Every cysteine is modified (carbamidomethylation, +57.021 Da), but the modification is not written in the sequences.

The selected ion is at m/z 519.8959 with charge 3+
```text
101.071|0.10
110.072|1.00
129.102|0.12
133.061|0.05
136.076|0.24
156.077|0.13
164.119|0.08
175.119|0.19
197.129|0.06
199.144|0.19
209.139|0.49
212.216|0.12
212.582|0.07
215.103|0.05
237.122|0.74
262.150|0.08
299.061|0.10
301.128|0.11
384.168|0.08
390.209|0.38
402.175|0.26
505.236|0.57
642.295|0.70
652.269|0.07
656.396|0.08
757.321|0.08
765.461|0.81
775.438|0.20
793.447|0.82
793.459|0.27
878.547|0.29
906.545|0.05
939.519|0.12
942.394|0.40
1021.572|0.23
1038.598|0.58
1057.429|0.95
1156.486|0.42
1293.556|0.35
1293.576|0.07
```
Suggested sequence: TYHVDANDHDQSR
Chance of being right: 99%
PTMs: none | Calculated mass: 1556.6604 Da | Mass error: +3.5 ppm | Share of listed intensity explained: 54% | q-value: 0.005 | Order not fixed by the main ion series: T1-Y2, A6-N7
Peak identities: Q immonium 101.07; H immonium 110.07; Y immonium 136.08; y1 175.12; internal-VD 215.10; a2 237.12; y2 262.15; internal-YH 301.13; b3-H2O 384.17; y3 390.21; b3 402.18; y4 505.24; y5 642.30; y6 757.32; y8 942.39; y9 1057.43; y11 1293.56

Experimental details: Enzyme used for proteolysis: trypsin. Instrument used: Q Exactive HF.